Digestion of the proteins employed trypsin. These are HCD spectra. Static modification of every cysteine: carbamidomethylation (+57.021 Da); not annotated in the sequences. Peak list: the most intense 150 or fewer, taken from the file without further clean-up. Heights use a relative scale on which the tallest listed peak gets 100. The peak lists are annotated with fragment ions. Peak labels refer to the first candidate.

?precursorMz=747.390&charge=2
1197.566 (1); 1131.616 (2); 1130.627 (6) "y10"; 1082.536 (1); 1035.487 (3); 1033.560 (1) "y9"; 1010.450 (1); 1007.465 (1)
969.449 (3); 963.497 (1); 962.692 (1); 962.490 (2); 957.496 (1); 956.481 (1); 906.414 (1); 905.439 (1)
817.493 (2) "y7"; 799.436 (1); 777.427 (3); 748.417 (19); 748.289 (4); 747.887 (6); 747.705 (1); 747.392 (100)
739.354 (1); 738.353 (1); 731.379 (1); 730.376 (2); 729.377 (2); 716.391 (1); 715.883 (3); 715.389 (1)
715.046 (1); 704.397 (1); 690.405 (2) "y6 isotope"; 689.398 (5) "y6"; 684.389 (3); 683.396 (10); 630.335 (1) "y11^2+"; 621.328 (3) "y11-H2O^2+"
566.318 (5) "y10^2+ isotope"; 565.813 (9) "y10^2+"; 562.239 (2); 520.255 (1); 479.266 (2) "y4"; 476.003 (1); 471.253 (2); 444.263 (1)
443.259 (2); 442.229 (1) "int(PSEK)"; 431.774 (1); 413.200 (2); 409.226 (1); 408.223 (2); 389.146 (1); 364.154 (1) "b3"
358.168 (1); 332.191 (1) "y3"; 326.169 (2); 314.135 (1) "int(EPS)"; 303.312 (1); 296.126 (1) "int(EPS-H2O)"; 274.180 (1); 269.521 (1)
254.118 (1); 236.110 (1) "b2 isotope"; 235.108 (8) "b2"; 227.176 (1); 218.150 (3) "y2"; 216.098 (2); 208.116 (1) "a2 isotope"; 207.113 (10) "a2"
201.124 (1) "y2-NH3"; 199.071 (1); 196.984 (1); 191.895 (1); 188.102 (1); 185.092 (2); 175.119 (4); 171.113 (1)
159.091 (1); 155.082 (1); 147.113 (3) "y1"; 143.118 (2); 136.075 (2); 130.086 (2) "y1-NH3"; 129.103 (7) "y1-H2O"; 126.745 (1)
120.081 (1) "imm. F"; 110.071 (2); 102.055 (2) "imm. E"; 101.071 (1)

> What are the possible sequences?
SFEPSEKPIFNAK
Reliability: very high

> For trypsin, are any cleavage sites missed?
No site was missed.